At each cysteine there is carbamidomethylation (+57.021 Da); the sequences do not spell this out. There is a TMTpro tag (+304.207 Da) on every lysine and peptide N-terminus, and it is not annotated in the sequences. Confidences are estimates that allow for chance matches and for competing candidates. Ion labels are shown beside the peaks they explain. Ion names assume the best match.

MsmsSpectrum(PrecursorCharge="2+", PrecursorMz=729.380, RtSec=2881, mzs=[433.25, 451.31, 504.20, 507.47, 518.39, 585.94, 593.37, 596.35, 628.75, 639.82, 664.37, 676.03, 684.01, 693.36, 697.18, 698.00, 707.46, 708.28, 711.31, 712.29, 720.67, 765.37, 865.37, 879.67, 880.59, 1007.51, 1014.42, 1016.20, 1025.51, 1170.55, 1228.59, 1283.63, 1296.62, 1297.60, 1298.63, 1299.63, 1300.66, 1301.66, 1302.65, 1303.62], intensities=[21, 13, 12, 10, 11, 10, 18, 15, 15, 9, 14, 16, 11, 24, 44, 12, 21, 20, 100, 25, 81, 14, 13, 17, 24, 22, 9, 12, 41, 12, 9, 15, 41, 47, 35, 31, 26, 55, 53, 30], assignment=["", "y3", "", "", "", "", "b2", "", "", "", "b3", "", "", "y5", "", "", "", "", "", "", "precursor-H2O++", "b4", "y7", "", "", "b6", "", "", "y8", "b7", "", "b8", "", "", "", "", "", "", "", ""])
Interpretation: QCATNQYLR - 99%
PTMs: only the fixed ones; Molecular formula: C55[13C]7H101N17[15N]2O19S; Theoretical neutral mass: 1456.7417 Da; Backbone bonds with an ion: 7 of 8; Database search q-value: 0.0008; Residues the ladder does not order: N5-Q6

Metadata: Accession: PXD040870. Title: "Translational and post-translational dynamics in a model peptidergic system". Sample species: Rattus norvegicus. Conditions of this sample: strain: Sprague Dawley; material: supraoptic nucleus (neuronal cell bodies); group: treatments mixed within TMT plex: control and 48 h water deprivation; fraction: 13. Protease for the digest: trypsin. Instrument: Orbitrap Fusion Lumos (fragmentation by CID). Fragments were measured at unit resolution, so match them within 0.5 m/z.